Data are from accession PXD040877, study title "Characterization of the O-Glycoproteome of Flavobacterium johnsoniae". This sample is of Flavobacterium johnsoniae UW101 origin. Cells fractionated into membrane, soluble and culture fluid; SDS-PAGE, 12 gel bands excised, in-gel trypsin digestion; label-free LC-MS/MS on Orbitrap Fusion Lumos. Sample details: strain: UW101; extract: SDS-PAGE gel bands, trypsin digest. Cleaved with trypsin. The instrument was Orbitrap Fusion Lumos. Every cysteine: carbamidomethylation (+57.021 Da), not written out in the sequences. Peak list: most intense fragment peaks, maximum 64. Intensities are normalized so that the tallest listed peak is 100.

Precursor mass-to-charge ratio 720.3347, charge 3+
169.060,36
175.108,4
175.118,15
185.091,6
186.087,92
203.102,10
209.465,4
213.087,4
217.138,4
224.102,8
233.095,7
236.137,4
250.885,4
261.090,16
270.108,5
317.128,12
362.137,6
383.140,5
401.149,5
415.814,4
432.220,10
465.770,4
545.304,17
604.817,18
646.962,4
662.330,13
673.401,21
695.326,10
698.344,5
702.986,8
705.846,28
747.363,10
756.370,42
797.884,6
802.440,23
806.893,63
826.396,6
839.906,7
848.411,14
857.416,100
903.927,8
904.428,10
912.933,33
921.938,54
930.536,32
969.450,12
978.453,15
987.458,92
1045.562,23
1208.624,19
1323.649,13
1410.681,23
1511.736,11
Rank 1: GQMETTTSDYDKEKLQER (prob. 0.99)
Mods: none
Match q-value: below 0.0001
Observed mass: 2157.982 Da
What each peak is:
- 175.118: y1+
- 432.220: y3+
- 545.304: y4+
- 673.401: y5+
- 802.440: y6+
- 930.536: y7+
- 465.770: y7++
- 1045.562: y8+
- 1208.624: y9+
- 604.817: y9++
- 1323.649: y10+
- 662.330: y10++
- 1410.681: y11+
- 705.846: y11++
- 1511.736: y12+
- 756.370: y12++
- 806.893: y13++
- 857.416: y14++
- 921.938: y15++
- 987.458: y16++
- 186.087: b2+
- 317.128: b3+
- 747.363: y12-H2O++
- 797.884: y13-H2O++
- 848.411: y14-H2O++
- 912.933: y15-H2O++
- 978.453: y16-H2O++
- 169.060: b2-NH3+
- 175.108: internal-TT-CO
- 185.091: internal-TT-H2O
- 203.102: internal-TT
- 233.095: internal-ME-CO
- 261.090: internal-ME
- 362.137: internal-MET